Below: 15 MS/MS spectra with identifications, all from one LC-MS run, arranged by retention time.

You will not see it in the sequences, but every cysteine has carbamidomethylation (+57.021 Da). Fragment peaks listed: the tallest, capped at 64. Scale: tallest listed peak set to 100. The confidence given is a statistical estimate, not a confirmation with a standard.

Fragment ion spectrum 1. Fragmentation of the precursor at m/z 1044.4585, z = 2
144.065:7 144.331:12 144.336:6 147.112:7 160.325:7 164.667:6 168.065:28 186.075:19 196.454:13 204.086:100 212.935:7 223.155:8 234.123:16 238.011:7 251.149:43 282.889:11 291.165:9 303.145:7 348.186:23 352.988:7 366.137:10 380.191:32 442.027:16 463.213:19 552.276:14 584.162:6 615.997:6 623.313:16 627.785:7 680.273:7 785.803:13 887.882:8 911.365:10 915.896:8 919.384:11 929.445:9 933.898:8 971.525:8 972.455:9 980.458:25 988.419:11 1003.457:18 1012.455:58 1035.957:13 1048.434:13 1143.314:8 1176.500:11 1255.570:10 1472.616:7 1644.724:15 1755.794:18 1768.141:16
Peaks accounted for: y1 +K (147.112), y3 +SG (291.165), y4 +G (348.186), y5 +D (463.213), y9 (911.365), y10 +H (1048.434), y11 +Q (1176.500), y18++ (919.384), b2 +LH (251.149), b3 +E (380.191), b5 +TA (552.276), b6 +A (623.313), y17-CH4SO (1644.724), b18-H2O++ (933.898), a2 (223.155), precursor-CH4SO++ (1012.455)
Candidate peptides:
* LHETAAM[+15.9949]AAQHSM[+15.9949]VDDGSGK [99%]
Precursor mass error: -1.1 ppm
Source protein: Scinderin like a (scinla, A0A671V506)
Position in protein: 370-389
Observed mass: 2086.902 Da

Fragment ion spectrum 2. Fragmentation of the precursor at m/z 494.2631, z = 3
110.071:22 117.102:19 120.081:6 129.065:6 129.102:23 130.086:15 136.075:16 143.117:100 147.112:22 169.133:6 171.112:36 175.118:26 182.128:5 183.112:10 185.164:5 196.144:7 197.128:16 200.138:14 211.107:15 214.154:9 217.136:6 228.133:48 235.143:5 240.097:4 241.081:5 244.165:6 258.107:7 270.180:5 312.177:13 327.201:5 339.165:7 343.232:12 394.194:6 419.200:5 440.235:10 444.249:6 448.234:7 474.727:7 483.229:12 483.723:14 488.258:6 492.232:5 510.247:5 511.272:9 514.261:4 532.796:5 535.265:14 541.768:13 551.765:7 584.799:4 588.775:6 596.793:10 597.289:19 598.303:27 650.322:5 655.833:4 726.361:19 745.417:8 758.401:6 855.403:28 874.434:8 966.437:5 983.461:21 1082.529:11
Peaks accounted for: y1 +K (147.112), y3 +PV (343.232), y7 (758.401), y8++ +H (448.234), y10++ +SS (535.265), y11++ +V (584.799), y1-H2O (129.102), y1-NH3 (130.086), b9-H2O++ (474.727), b10-H2O++ (510.247), a2 (214.154), precursor-H2O+++ (488.258), imm(H) (110.071)
Candidate peptides:
* QLAVSSHENATPVK [90%]
Precursor mass error: -0.5 ppm
Source protein: WD repeat and FYVE domain containing 3 (WDFY3, A0A671XQI1)
Position in protein: 1390-1403
Observed mass: 1479.767 Da
Probable second peptide in the scan: GIVQVQEQSAQHR, 3+, precursor 493.93. Ions: b2 (171.112), y1 (175.118), b3 (270.180), y2 (312.177), y3 (440.235), y4 (511.272), y5 (598.303), y6 (726.361), y7 (855.403), y8 (983.461), y9 (1082.529)

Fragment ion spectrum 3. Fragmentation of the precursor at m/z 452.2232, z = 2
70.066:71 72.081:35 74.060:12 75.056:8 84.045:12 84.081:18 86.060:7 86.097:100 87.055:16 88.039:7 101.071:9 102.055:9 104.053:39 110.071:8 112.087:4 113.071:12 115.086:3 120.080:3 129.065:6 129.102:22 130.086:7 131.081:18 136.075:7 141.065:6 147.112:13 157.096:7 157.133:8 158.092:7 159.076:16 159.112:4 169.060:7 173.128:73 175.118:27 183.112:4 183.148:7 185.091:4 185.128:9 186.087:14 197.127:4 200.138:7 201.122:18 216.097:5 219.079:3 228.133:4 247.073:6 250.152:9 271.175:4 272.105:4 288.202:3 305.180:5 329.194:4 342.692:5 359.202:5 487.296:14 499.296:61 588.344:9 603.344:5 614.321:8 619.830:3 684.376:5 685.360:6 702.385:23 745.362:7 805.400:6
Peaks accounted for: y1 +R (175.118), y2 +L (288.202), y4 +PN (499.296), y4++ (250.152), y5 +D (614.321), y6 +M (745.362), b2 +GT (159.076), y1-NH3 (158.092), y2-NH3 (271.175), b2-H2O (141.065), b3-H2O (272.105), a2 (131.081), internal NL-CO (200.138), internal MD-CO (219.079), internal NL (228.133), internal MD (247.073), imm(P) (70.066), imm(T) (74.060), imm(L/I) (86.097), imm(N) (87.055), imm(D) (88.039), imm(M) (104.053), imm(R-NH3) (112.087)
Candidate peptides:
* GTMDPNLR [98%]
Precursor mass error: +4.3 ppm
Source protein: Importin 7 (IPO7, A0A671WA35)
Position in protein: 12-19
Observed mass: 902.432 Da

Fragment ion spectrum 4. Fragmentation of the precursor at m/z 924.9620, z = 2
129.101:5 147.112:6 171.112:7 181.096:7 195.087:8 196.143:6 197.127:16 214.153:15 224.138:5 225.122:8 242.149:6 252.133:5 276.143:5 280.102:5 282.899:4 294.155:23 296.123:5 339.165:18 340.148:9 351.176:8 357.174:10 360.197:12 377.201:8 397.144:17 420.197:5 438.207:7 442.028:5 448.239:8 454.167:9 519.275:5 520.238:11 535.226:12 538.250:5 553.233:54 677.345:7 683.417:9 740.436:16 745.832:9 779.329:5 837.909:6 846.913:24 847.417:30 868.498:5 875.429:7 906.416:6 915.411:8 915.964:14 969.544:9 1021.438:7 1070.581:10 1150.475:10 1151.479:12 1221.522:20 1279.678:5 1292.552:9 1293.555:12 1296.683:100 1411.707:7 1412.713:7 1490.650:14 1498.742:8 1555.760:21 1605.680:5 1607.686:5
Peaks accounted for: y3 +NAR (360.197), y6 +PLI (683.417), y7 +G (740.436), y8 +Q (868.498), y9 +T (969.544), y10 +T (1070.581), y12 +PE (1296.683), y13 +D (1411.707), y14 +S (1498.742), y15 +G (1555.760), y16++ +H (846.913), y17++ +G (875.429), b3 +VGH (294.155), b4 +G (351.176), b5 +S (438.207), b6 +D (553.233), b8 +PE (779.329), b17++ (837.909), b3-H2O (276.143), b5-H2O (420.197), b6-H2O (535.226), a2 (129.101), internal GH (195.087), internal HGSD (397.144), y16++ isotope (847.417), y13 isotope (1412.713)
Candidate peptides:
* VGHGSDPETTQGPLINAR [99%]
Precursor mass error: -1.7 ppm
Source protein: Succinate-semialdehyde dehydrogenase (ALDH5A1, A0A671WHH4)
Position in protein: 380-397
Observed mass: 1847.909 Da

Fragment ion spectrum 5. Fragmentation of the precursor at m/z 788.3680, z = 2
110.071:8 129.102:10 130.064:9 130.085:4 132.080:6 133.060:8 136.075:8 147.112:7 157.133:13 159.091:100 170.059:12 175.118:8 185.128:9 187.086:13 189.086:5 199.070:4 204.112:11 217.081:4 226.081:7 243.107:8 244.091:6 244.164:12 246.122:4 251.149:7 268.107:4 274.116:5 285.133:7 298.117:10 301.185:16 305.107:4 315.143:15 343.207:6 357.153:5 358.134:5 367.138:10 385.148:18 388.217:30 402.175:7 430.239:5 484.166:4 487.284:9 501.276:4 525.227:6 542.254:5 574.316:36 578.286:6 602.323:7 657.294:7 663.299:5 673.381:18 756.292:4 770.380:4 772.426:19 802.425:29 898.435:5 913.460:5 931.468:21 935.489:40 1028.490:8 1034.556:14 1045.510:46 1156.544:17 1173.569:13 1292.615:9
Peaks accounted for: y1 +K (147.112), y2 +P (244.164), y3 +G (301.185), y4 +S (388.217), y5 +V (487.284), y6 +S (574.316), y7 +V (673.381), y8 +E (802.425), y9 +E (931.468), y10 +N (1045.510), y11 +Q (1173.569), b2 +ES (217.081), y1-H2O (129.102), y1-NH3 (130.085), y9-H2O (913.460), y10-NH3 (1028.490), y11-NH3 (1156.544), y11-H2O++ (578.286), b2-H2O (199.070), b3-H2O (385.148), b6-H2O (756.292), a2 (189.086), internal NE-H2O (226.081), internal QN (243.107), internal NE (244.091), internal SW-CO (246.122), internal SW (274.116), internal WQ (315.143), internal SWQ (402.175), imm(W) (159.091)
Candidate peptides:
* ESWQNEEVSVSGPK [99%]
Precursor mass error: +0.1 ppm
Source protein: Splicing factor 3b, subunit 2 (SF3B2, A0A671VAC5)
Position in protein: 231-244
Observed mass: 1574.721 Da

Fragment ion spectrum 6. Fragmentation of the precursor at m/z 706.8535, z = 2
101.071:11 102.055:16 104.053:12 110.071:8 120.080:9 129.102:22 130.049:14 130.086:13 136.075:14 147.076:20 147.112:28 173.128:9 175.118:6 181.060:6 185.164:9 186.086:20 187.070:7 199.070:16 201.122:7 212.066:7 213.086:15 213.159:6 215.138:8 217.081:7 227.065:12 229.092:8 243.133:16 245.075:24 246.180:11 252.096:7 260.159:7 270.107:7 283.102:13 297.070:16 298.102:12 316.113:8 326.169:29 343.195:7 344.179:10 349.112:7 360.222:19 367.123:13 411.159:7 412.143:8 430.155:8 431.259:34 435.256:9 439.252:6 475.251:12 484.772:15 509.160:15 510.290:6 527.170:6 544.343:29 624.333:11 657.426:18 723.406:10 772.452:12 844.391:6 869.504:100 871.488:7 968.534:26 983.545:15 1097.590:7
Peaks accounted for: y1 +K (147.112), y2 +V (246.180), y3 +N (360.222), y4 +A (431.259), y5 +L (544.343), y6 +I (657.426), y7 +D (772.452), y8 +P (869.504), y8++ (435.256), y9 +N (983.545), y10 +N (1097.590), b2 +ED (245.075), b3 +A (316.113), b4 +N (430.155), y1-H2O (129.102), y1-NH3 (130.086), y3-NH3 (343.195), b2-H2O (227.065), b3-H2O (298.102), b4-H2O (412.143), b5-NH3 (527.170), a1 (102.055), a2 (217.081), internal AN (186.086), internal DA (187.070), internal PD (213.086), internal NN (229.092), internal PDI (326.169), internal PDIL (439.252), internal PDILA (510.290), internal PDILAN (624.333)
Candidate peptides:
* EDANNPDILANVK [99%]
Precursor mass error: -1.3 ppm
Source protein: RRM domain-containing protein (A0A671Y6Y4)
Position in protein: 85-97
Observed mass: 1411.692 Da

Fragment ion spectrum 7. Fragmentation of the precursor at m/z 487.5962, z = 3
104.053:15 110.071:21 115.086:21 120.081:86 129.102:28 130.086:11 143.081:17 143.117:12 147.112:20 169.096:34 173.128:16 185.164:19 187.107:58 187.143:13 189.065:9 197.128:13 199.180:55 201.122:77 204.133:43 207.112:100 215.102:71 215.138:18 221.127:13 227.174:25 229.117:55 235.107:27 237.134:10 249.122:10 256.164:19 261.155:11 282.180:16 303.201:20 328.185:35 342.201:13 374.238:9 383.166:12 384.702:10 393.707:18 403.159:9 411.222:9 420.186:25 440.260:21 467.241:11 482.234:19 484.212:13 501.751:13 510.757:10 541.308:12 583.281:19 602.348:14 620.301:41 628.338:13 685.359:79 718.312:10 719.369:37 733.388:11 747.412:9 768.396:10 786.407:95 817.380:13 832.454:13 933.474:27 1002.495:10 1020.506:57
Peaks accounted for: y1 +K (147.112), y2 +G (204.133), y3 +V (303.201), y4 +H (440.260), y5 +T (541.308), y6 +S (628.338), y7 +G (685.359), y8 +T (786.407), y8++ (393.707), y9 +F (933.474), y9++ (467.241), y10 +S (1020.506), y10++ (510.757), b2 +VD (215.102), b3 +L (328.185), y1-H2O (129.102), y1-NH3 (130.086), y8-H2O (768.396), y8-H2O++ (384.702), y10-H2O (1002.495), y10-H2O++ (501.751), a2 (187.107), internal LS-CO (173.128), internal LL-CO (199.180), internal LS (201.122), internal SF-CO (207.112), internal FT-CO (221.127), internal LL (227.174), internal DL (229.117), internal SF (235.107), internal HV (237.134), internal FT (249.122), internal DLL (342.201), internal GSTH (383.166), imm(H) (110.071), imm(F) (120.081)
Candidate peptides:
* VDLLSFTGSTHVGK [99%]
Precursor mass error: -0.2 ppm
Source protein: aldehyde dehydrogenase (NAD(+)) (ALDH7A1, A0A671URL5)
Position in protein: 258-271
Observed mass: 1459.767 Da

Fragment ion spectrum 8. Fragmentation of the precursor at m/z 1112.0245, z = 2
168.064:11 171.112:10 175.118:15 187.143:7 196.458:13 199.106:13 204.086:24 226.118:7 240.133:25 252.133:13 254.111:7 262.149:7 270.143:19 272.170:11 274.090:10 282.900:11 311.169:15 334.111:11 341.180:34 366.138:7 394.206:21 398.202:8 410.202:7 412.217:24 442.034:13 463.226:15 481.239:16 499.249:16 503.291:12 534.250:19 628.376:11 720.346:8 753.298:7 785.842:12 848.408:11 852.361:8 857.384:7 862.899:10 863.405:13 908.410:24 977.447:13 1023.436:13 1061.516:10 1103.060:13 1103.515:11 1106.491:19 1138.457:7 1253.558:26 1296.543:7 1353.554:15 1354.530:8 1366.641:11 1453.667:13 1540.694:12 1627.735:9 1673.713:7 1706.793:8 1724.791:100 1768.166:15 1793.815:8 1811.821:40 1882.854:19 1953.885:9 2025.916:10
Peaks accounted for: y1 +R (175.118), y2 +S (262.149), y5 +AAV (503.291), y8 +SEE (848.408), y9 +E (977.447), y10 +E (1106.491), y11 +F (1253.558), y12 +L (1366.641), y13 +S (1453.667), y14 +S (1540.694), y15 +S (1627.735), y16 +P (1724.791), y16++ (862.899), y17 +S (1811.821), y18 +A (1882.854), y19 +A (1953.885), b2 +TP (199.106), b3 +A (270.143), b4 +A (341.180), b5 +A (412.217), b6 +S (499.249), y17-H2O (1793.815), b3-H2O (252.133), b5-H2O (394.206), b6-H2O (481.239), a2 (171.112), precursor-NH3++ (1103.515), internal PAA (240.133), internal PAAA (311.169), internal PAAAS (398.202), y16++ isotope (863.405)
Candidate peptides:
* TPAAASPSSSLFEESEEAAVSR [99%]
Precursor mass error: +0.3 ppm
Source protein: WASH complex subunit 2-like (washc2c, A0A671YUX0)
Position in protein: 2081-2102
Observed mass: 2222.034 Da

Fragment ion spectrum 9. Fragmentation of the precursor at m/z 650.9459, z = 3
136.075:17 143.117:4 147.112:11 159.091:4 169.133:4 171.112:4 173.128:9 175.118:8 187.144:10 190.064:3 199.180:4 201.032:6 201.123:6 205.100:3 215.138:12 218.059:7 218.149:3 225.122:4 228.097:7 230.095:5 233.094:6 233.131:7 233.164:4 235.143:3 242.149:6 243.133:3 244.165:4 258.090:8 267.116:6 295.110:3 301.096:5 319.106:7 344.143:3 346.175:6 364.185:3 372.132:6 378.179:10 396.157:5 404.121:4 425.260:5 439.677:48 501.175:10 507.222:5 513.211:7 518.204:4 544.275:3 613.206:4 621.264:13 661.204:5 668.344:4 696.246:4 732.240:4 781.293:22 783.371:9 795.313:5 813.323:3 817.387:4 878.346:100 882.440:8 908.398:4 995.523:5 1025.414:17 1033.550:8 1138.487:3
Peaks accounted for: y1 +K (147.112), y2 +A (218.149), y3 +C (378.179), y4 +E (507.222), y5 +N (621.264), y6 +C (781.293), y7 +P (878.346), y7++ (439.677), y8 +F (1025.414), y8++ (513.211), y9 +L (1138.487), b2 +GC (218.059), b3 +T (319.106), b5 +MY (613.206), b7 +VT (813.323), y2-NH3 (201.123), b3-H2O (301.096), b7-H2O (795.313), b8-H2O (908.398), a2 (190.064), internal TL-CO (187.144), internal TM-CO (205.100), internal TL (215.138), internal PC-CO (230.095), internal TM (233.094), internal PC (258.090), internal MY-CO (267.116), internal MY (295.110), internal YVT-H2O (346.175), internal YVT (364.185), internal PCN (372.132), internal TMY (396.157), internal CNE (404.121), internal PCNE (501.175), internal PCNEC (661.204), internal PCNECA (732.240), imm(Y) (136.075)
Candidate peptides:
* GCTMYVTLFPCNECAK [99%]
Precursor mass error: +0.8 ppm
Observed mass: 1949.816 Da
Probable second peptide in the scan: LQQELDDLLVDQDHLR, 3+, precursor 650.67. Ions: y1 (175.118), b2 (242.149), y3 (425.260), y5 (668.344), y6 (783.371), y7 (882.440), y8 (995.523)

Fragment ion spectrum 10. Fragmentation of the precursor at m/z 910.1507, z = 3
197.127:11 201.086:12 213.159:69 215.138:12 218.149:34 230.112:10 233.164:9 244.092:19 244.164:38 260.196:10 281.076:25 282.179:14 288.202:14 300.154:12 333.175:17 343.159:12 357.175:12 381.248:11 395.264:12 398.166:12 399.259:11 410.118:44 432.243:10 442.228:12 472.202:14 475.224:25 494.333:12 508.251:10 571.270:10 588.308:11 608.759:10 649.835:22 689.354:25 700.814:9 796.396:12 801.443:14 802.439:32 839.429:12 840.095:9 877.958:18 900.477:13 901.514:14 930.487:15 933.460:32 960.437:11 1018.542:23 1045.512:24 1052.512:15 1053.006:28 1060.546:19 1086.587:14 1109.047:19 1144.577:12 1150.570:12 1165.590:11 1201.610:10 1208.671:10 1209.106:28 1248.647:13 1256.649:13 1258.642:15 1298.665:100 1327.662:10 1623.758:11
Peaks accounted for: y2 +AK (218.149), y3 +D (333.175), y4 +V (432.243), y8 (801.443), y9 +E (930.487), y10 +D (1045.512), y11 +V (1144.577), y20++ (1052.512), y21++ +L (1109.047), y22++ +L (1165.590), y23++ +S (1209.106), y24++ +V (1258.642), y24+++ (839.429), b2 +VL (213.159), b4 +VS (399.259), b4-H2O (381.248), b5-H2O (494.333), internal TAG (230.112), y20++ isotope (1053.006)
Candidate peptides:
* VLVSLLTAGRDESDKVDEAQAVVDAK [90%]
Precursor mass error: +0.4 ppm
Source protein: Annexin (ANXA4, A0A671WJ10)
Position in protein: 155-180
Observed mass: 2727.430 Da

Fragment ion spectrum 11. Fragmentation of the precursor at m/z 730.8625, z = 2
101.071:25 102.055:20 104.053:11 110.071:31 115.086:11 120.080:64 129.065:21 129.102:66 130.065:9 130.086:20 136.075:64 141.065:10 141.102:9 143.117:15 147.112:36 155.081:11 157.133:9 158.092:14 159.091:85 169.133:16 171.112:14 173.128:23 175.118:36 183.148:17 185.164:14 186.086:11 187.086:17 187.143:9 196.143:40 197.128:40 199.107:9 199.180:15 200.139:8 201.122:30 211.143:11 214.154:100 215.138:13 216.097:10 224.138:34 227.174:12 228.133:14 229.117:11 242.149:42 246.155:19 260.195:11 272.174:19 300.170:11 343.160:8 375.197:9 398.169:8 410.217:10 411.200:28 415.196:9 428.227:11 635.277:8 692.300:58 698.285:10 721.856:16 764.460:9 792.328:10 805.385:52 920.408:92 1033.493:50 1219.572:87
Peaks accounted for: y1 +R (175.118), y2 +A (246.155), y3 +E (375.197), y5 +ME (635.277), y6 +G (692.300), y7 +L (805.385), y8 +D (920.408), y9 +I (1033.493), y10 +W (1219.572), b2 +QI (242.149), b3 +W (428.227), y1-NH3 (158.092), b2-H2O (224.138), b3-H2O (410.217), b3-NH3 (411.200), a1 (101.071), a2 (214.154), precursor-H2O++ (721.856), internal LG-CO (143.117), internal LG (171.112), internal ID-CO (201.122), internal ID (229.117), internal IW-CO (272.174), internal IW (300.170), internal WID (415.196), imm(E) (102.055), imm(M) (104.053), imm(W) (159.091)
Candidate peptides:
* QIWIDLGMEEAR [99%]
Precursor mass error: -1.7 ppm
Source protein: Alanine--tRNA ligase (AARS, A0A671VHR4)
Position in protein: 162-173
Observed mass: 1459.710 Da

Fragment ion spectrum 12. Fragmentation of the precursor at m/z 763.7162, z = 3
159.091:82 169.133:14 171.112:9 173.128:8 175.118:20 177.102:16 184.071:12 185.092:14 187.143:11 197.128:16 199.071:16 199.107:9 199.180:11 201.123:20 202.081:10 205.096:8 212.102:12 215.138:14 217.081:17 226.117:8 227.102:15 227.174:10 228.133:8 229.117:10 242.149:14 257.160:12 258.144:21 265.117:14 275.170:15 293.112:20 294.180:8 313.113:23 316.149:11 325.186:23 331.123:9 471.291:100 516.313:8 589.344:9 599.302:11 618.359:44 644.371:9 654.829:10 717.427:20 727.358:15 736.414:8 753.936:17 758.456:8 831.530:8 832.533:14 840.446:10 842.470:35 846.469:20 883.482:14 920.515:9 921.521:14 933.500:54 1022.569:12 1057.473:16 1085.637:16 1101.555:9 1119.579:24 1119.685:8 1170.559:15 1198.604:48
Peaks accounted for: y2 +QK (275.170), y4 +PV (471.291), y5 +F (618.359), y6 +V (717.427), y7 +E (846.469), y8 +S (933.500), y9 +W (1119.579), b3 +GGS (202.081), b4 +E (331.123), b11 (1057.473), b12 +L (1170.559), y2-H2O (257.160), y2-NH3 (258.144), b3-H2O (184.071), b4-H2O (313.113), internal PV-CO (169.133), internal GI (171.112), internal PV (197.128), internal SE-H2O (199.071), internal EP-CO (199.107), internal EV-CO (201.123), internal SE (217.081), internal EP (227.102), internal VQ (228.133), internal EV (229.117), internal IQ (242.149), internal SEV (316.149), internal PVQ (325.186), internal PETTGI (599.302), imm(W) (159.091)
Candidate peptides:
* GGSEPETTGIQLWSEVFPVQK [99%]
Precursor mass error: -2.5 ppm
Source protein: Atlastin 3 (ATL3, A0A671UMT4)
Position in protein: 96-116
Observed mass: 2288.127 Da

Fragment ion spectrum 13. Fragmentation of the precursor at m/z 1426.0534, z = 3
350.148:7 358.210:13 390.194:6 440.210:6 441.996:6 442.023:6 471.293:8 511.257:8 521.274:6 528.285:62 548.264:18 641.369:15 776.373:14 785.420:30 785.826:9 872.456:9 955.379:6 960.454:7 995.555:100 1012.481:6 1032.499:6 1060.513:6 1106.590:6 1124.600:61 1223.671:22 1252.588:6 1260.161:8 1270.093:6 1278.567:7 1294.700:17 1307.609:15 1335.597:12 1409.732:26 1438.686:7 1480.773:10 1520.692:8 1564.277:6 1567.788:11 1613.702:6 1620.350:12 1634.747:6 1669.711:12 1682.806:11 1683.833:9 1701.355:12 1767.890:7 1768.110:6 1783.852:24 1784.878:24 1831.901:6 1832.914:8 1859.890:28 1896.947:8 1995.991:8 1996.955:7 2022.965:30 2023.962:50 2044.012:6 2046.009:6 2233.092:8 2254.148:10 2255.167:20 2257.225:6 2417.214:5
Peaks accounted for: y5 (528.285), y6 +L (641.369), y8 +GS (785.420), y10 +PI (995.555), y11 +E (1124.600), y12 +V (1223.671), y13 +A (1294.700), y14 +D (1409.732), y15 +A (1480.773), y16 +S (1567.788), y17 +D (1682.806), y18 +T (1783.852), y19 +I (1896.947), y20 +F (2044.012), y22 +PI (2254.148), y23 +Y (2417.214), b2 +YW (350.148), b10 (1307.609), b15 (1859.890), b16 +Y (2022.965), b17++ +P (1060.513), b18 +I (2233.092), y5-NH3 (511.257), y11-H2O (1106.590), a15 (1831.901), internal PIF (358.210), internal PDNL (440.210), internal PIFI (471.293), internal YPIF (521.274), a15 isotope (1832.914), b16 isotope (2023.962), y22 isotope (2255.167)
Candidate peptides:
* YWQTCIADLRPDNLIYPIFITDSADAVEPIGSLPGQAR [99%]
Precursor mass error: +1.7 ppm
Source protein: Delta-aminolevulinic acid dehydratase (ALAD, A0A671XVW2)
Position in protein: 35-72
Observed mass: 4275.138 Da

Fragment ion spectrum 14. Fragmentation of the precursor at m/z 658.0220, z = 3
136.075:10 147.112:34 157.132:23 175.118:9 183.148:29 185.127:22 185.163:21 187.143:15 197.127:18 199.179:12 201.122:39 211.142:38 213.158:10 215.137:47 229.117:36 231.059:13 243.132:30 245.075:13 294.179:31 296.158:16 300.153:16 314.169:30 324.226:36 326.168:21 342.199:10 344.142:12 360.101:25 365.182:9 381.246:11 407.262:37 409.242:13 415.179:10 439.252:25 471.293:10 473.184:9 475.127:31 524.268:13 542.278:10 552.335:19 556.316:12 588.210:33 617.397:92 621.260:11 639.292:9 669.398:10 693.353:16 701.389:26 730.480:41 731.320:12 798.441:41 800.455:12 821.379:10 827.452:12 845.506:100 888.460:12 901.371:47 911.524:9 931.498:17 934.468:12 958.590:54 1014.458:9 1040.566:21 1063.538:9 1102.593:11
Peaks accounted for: y1 +K (147.112), y2 +F (294.179), y3 +L (407.262), y5 +PI (617.397), y6 +L (730.480), y7 +D (845.506), y8 +I (958.590), b2 +EL (243.132), b3 +A (314.169), b5 +LD (542.278), b8 +DED (901.371), b9 +I (1014.458), b3-H2O (296.158), b4-H2O (409.242), b5-H2O (524.268), b6-H2O (639.292), a2 (215.137), internal LA-CO (157.132), internal LP-CO (183.148), internal LA (185.127), internal LD-CO (201.122), internal LP (211.142), internal LD (229.117), internal DD (231.059), internal DE (245.075), internal ALD (300.153), internal LPI (324.226), internal DLP (326.168), internal DII (342.199), internal LDD (344.142), internal DDE (360.101), internal ALDD (415.179), internal IDLP (439.252), internal PILF (471.293), internal LDDE (473.184), internal DDED (475.127)
Candidate peptides:
* ELALDDEDIIDLPILFK [99%]
Precursor mass error: -0.5 ppm
Source protein: protein-arginine deiminase (PADI1, A0A671YIK1)
Position in protein: 584-600
Observed mass: 1971.044 Da

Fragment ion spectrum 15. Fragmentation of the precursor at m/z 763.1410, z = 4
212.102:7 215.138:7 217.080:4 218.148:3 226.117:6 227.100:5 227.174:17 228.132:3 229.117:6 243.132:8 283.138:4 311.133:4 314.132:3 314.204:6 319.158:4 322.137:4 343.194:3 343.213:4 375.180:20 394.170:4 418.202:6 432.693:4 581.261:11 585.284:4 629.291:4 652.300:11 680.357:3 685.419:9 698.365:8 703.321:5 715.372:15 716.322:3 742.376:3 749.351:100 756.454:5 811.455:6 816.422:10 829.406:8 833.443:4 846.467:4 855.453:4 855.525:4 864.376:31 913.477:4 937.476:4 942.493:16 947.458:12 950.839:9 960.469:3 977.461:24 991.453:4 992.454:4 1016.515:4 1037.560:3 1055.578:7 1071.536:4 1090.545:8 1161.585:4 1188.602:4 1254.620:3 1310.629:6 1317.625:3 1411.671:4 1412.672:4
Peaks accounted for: y3 +NER (418.202), y4 +Y (581.261), y5 +A (652.300), y6 +P (749.351), y6++ (375.180), y7 +D (864.376), y7++ (432.693), y8 +I (977.461), y9 +I (1090.545), y11 +GY (1310.629), y12 +T (1411.671), b2 +LL (227.174), b3 +S (314.204), b7 (698.365), b8 +L (811.455), b9 +M (942.493), b10 +L (1055.578), b7-H2O (680.357), b10-H2O (1037.560), internal LE-CO (215.138), internal ES (217.080), internal PE (227.100), internal ID (229.117), internal LE (243.132), internal SPE (314.132), internal TGY (322.137), internal PESALM (629.291), y12 isotope (1412.672)
Candidate peptides:
* LLSPESALMLLEAQAATGYIIDPAYNER [99%]
Precursor mass error: -4.2 ppm
Source protein: Desmoplakin (DSP, A0A671Y523)
Position in protein: 1884-1911
Observed mass: 3048.535 Da

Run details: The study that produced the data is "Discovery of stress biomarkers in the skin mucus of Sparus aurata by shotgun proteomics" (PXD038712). The sample comes from Sparus aurata. Experimental condition: material: skin mucus; treatment: hypoxia. Cleaved with trypsin. The data come from Q Exactive.